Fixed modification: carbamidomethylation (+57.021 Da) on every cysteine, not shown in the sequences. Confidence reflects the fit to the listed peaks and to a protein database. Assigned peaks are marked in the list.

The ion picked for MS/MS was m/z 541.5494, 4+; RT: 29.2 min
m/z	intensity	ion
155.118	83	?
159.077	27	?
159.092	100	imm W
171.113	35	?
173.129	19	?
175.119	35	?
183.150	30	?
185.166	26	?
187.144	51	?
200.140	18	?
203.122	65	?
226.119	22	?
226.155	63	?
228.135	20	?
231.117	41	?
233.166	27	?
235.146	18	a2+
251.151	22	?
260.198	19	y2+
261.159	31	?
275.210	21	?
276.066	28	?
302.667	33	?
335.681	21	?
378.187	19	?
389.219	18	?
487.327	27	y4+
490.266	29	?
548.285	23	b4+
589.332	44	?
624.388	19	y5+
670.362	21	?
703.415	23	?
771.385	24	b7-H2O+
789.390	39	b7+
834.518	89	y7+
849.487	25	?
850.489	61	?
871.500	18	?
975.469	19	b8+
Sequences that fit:
#1 VYREPGSWEPKPLHLNLK - strong, 90%
Error: +2.2 ppm | Matched intensity: 28% | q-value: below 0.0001 | Organism: Echinococcus multilocularis
Probable co-eluting peptide: VMFIVTGANK (2+), giving b2+ 231.117, y2+ 261.159, b3+ 378.187, y4+ 389.219, y5+ 490.266, y6+ 589.332, y8+ 849.487

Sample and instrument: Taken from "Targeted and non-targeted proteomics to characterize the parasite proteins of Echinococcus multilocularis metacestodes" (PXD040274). Sample species: Echinococcus multilocularis. The sample: material: metacestode vesicle tissue; method: nanoLC C18, Q Exactive, data-dependent label-free. The enzyme used for digestion was trypsin. Peptide fragmentation: HCD.